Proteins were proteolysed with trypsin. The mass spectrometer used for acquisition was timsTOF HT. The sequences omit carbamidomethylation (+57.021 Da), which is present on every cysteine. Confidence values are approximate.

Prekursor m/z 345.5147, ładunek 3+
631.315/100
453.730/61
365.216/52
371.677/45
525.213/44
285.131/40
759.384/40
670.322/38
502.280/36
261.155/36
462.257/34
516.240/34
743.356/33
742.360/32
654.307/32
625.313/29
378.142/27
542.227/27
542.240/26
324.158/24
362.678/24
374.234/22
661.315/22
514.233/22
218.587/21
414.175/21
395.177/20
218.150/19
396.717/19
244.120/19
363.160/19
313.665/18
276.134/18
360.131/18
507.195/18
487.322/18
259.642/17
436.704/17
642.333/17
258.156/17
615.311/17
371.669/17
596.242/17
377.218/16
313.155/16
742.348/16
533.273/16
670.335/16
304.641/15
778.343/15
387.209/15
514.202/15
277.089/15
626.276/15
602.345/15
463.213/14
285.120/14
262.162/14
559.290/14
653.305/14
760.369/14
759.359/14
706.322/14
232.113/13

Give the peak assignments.
mz,ion
218.15,y_2
365.22,y_3
502.28,y_4
631.32,y_5
759.38,y_6
453.73,y_7(2+)
533.27,b_4
670.34,b_5
742.35,y_6-NH3
371.68,y_6-NH3(2+)
258.16,b_2-H2O
387.21,b_3-NH3
516.24,b_4-NH3
653.31,b_5-NH3
542.24,FQEH internal

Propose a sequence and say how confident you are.
KFQEHFAK
P(correct): 90%

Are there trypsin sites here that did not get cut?
1, C-terminal to K1.

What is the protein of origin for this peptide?
2-amino-3-ketobutyrate coenzyme A ligase (NEF87_000165, A0ABY6HKG1), residues 90 to 97.

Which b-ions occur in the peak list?
b4 and b5.

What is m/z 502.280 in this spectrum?
Identity of m/z 502.280: y_4 - the last 4 residues (HFAK), charge 1+.